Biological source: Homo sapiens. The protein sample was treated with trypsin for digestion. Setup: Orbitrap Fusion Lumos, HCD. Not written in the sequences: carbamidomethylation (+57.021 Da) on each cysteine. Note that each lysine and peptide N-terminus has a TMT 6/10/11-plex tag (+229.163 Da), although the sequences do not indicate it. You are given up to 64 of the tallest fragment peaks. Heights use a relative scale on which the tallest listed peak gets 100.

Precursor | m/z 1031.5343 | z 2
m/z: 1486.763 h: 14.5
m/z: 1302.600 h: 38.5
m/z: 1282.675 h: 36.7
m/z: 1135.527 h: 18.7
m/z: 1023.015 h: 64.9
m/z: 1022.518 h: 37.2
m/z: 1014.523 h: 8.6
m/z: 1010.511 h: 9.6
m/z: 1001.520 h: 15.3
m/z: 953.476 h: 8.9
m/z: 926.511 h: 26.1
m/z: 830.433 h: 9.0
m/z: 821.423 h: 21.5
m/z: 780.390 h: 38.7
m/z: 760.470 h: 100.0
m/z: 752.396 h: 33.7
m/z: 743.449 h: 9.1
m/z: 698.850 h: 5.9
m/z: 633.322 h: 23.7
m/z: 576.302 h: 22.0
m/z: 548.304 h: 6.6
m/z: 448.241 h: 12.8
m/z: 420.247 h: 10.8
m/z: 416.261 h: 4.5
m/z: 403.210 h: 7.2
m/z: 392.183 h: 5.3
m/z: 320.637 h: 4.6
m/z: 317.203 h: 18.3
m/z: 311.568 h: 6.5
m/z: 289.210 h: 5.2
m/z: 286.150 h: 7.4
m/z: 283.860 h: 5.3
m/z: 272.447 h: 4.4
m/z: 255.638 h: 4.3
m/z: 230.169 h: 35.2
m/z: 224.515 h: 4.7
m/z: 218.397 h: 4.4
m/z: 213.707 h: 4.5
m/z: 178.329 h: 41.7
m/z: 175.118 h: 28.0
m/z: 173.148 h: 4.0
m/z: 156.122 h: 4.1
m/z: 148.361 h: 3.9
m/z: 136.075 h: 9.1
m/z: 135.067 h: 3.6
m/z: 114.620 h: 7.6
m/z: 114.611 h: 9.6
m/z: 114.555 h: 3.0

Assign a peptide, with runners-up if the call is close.
SMQGFPFYDKPMR
Estimated confidence: secure
Other possibilities: none in contention

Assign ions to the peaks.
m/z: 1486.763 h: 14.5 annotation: y10
m/z: 1302.600 h: 38.5 annotation: b9
m/z: 1282.675 h: 36.7 annotation: y8
m/z: 1135.527 h: 18.7 annotation: unassigned
m/z: 1023.015 h: 64.9 annotation: precursor-NH3++
m/z: 1022.518 h: 37.2 annotation: precursor-H2O++
m/z: 1014.523 h: 8.6 annotation: unassigned
m/z: 1010.511 h: 9.6 annotation: unassigned
m/z: 1001.520 h: 15.3 annotation: unassigned
m/z: 953.476 h: 8.9 annotation: unassigned
m/z: 926.511 h: 26.1 annotation: unassigned
m/z: 830.433 h: 9.0 annotation: b10++
m/z: 821.423 h: 21.5 annotation: b10-H2O++
m/z: 780.390 h: 38.7 annotation: b5
m/z: 760.470 h: 100.0 annotation: y4
m/z: 752.396 h: 33.7 annotation: a5
m/z: 743.449 h: 9.1 annotation: y4-NH3
m/z: 698.850 h: 5.9 annotation: unassigned
m/z: 633.322 h: 23.7 annotation: b4
m/z: 576.302 h: 22.0 annotation: b3
m/z: 548.304 h: 6.6 annotation: a3
m/z: 448.241 h: 12.8 annotation: b2
m/z: 420.247 h: 10.8 annotation: a2
m/z: 416.261 h: 4.5 annotation: unassigned
m/z: 403.210 h: 7.2 annotation: y3
m/z: 392.183 h: 5.3 annotation: unassigned
m/z: 320.637 h: 4.6 annotation: unassigned
m/z: 317.203 h: 18.3 annotation: b1
m/z: 311.568 h: 6.5 annotation: unassigned
m/z: 289.210 h: 5.2 annotation: a1
m/z: 286.150 h: 7.4 annotation: unassigned
m/z: 283.860 h: 5.3 annotation: unassigned
m/z: 272.447 h: 4.4 annotation: unassigned
m/z: 255.638 h: 4.3 annotation: unassigned
m/z: 230.169 h: 35.2 annotation: whole tag
m/z: 224.515 h: 4.7 annotation: unassigned
m/z: 218.397 h: 4.4 annotation: unassigned
m/z: 213.707 h: 4.5 annotation: unassigned
m/z: 178.329 h: 41.7 annotation: unassigned
m/z: 175.118 h: 28.0 annotation: y1
m/z: 173.148 h: 4.0 annotation: unassigned
m/z: 156.122 h: 4.1 annotation: unassigned
m/z: 148.361 h: 3.9 annotation: unassigned
m/z: 136.075 h: 9.1 annotation: Imm-Y
m/z: 135.067 h: 3.6 annotation: unassigned
m/z: 114.620 h: 7.6 annotation: unassigned
m/z: 114.611 h: 9.6 annotation: unassigned
m/z: 114.555 h: 3.0 annotation: unassigned

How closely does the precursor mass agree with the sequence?
Theory gives m/z 1031.5364; the error is then -2.0 ppm.

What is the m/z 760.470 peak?
The peak at m/z 760.470 belongs to y4, i.e. the last 4 residues (KPMR), charge 1+.

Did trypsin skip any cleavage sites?
There are none.